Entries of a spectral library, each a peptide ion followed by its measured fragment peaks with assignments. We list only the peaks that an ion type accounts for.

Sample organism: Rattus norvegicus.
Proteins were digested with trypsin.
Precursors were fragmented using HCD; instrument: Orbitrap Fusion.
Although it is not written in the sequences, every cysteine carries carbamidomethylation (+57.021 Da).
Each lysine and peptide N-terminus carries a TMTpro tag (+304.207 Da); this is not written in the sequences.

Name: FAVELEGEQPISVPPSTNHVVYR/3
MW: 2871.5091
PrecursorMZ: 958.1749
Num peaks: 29
175.12 7 y1+
183.15 19 int(PI-CO)
187.07 14 int(EG)
211.14 8 int(PI)
243.13 8 int(EL)
280.17 31 int(PIS-H2O)
298.18 12 int(PIS)
300.16 4 int(AVE)
305.21 6 tag ion
315.13 7 int(GEQ)
452.28 17 b1+
523.32 21 b2+
536.78 15 y9++
585.31 47 y10++
594.39 5 a3+
622.39 33 b3+
634.29 6 int(PPSTNH)
751.43 67 b4+
864.51 31 b5+
993.56 30 b6+
1050.58 12 b7+
1072.55 22 y9+
1152.58 10 y10-NH3+
1169.61 100 y10+
1179.62 22 b8+
1268.68 6 y11+
1307.68 20 b9+
1355.71 12 y12+
1565.84 13 y14+
Confidence: near certain

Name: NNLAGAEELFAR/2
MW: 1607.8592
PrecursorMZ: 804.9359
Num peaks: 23
158.09 23 y1-NH3+
175.12 100 y1+
229.13 31 y2-NH3+
246.16 24 y2+
259.09 24 int(EE)
305.21 23 tag ion
376.20 26 y3-NH3+
419.26 44 b1+
506.31 97 y4+
533.30 70 b2+
618.39 23 a3+
635.35 68 y5+
646.38 60 b3+
717.42 53 b4+
774.44 30 b5+
796.42 47 parent-NH3++
845.48 36 b6+
892.45 47 y8+
963.49 67 y9+
974.52 27 b7+
1076.57 39 y10+
1103.56 51 b8+
1190.61 43 y11+
Confidence: near certain